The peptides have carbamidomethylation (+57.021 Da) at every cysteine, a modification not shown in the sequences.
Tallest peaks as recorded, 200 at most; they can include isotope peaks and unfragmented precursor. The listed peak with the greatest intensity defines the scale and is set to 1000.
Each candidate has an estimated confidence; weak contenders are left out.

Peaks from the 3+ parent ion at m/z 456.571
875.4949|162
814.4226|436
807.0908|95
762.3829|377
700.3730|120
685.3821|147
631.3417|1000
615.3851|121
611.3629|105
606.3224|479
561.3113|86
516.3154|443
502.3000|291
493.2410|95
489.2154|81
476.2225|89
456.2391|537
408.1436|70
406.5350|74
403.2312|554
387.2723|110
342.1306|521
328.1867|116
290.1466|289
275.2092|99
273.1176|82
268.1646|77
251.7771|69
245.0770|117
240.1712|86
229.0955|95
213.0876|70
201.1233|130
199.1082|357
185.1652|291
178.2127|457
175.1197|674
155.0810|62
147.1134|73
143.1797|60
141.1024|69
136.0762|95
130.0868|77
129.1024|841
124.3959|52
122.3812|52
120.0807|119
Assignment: KNSYLMDLIDR
Confidence in the match: 99%
Runners-up: none found
PTMs: none; Chemical formula: C59H98N16O19S; Monoisotopic mass: 1366.6915 Da; Matched intensity: 39%; Bond coverage: 7 of 10; Order not fixed by the main ion series: K1-Y4
What each peak is: 136.0762 is imm. Y, 175.1197 is y1, 273.1176 is y2-17, 290.1466 is y2, 403.2312 is y3, 493.2410 is b4, 516.3154 is y4, 606.3224 is b5, 631.3417 is y5, 762.3829 is y6

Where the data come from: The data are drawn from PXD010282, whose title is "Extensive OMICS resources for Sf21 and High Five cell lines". Species in the dataset: Spodoptera frugiperda and Trichoplusia ni. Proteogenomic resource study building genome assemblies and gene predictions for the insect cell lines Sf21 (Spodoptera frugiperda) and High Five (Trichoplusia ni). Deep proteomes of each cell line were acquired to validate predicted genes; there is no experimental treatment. The sample: strain: High Five; material: cells; extract: tryptic peptides, high pH reversed-phase prefractionated; method: MaxQuant Andromeda peak list, HCD FTMS. Digestion of the proteins employed trypsin. Peaks come from MaxQuant's processed lists, in which most multiply charged fragments are given as 1+.